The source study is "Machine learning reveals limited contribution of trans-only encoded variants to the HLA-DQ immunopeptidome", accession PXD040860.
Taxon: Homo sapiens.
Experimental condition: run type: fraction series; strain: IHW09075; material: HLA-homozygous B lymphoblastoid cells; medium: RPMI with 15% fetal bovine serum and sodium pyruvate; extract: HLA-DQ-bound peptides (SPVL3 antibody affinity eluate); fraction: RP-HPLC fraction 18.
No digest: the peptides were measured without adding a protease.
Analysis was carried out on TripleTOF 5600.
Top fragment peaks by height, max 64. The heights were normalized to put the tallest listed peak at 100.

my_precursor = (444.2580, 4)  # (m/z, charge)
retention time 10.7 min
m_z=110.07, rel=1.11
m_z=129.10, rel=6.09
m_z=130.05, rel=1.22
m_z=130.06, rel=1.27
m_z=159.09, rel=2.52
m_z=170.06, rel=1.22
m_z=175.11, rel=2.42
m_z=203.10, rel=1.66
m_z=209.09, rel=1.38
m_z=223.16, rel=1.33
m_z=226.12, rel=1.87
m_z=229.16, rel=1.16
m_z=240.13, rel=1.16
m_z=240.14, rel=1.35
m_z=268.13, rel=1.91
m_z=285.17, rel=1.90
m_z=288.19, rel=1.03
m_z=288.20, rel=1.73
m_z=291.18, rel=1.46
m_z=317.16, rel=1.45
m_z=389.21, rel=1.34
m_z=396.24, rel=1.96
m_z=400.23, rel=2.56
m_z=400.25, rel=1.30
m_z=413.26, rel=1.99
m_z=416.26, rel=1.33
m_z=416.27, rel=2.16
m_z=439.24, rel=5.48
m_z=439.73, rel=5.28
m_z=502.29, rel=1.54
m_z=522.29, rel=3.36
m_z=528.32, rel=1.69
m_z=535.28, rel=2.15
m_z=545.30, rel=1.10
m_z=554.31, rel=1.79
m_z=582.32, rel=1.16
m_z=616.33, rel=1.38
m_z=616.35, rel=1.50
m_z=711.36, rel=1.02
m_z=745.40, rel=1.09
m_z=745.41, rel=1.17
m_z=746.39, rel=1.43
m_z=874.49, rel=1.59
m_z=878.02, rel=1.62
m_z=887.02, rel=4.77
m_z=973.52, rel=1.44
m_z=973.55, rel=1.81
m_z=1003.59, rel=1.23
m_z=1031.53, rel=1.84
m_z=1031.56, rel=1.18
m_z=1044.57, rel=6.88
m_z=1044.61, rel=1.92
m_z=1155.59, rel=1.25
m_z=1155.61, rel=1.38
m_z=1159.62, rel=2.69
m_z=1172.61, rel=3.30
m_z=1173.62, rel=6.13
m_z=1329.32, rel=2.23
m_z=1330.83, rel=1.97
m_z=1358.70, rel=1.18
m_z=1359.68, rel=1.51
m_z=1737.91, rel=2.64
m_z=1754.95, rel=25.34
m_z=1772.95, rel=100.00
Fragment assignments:
m/z 389.21: y3
m/z 502.29: y4
m/z 745.40: y13++
m/z 400.23: b3
m/z 528.32: b4
m/z 1031.53: b9
m/z 1159.62: b10
m/z 130.05: y1-NH3
m/z 582.32: b5-NH3
m/z 291.18: b5-H2O++
ID: RKDKATCVEKILNKQ (very likely)
Precursor mass error: +5.5 ppm
Cleavages seen: 7 of 14
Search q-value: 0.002
Protein match: Serotransferrin (TF, Q29443)
Protein's organism: Bos taurus
Precursor neutral mass: 1773.003 Da
Residues whose order the peaks leave open: R1-K2, A5-E9, N13-Q15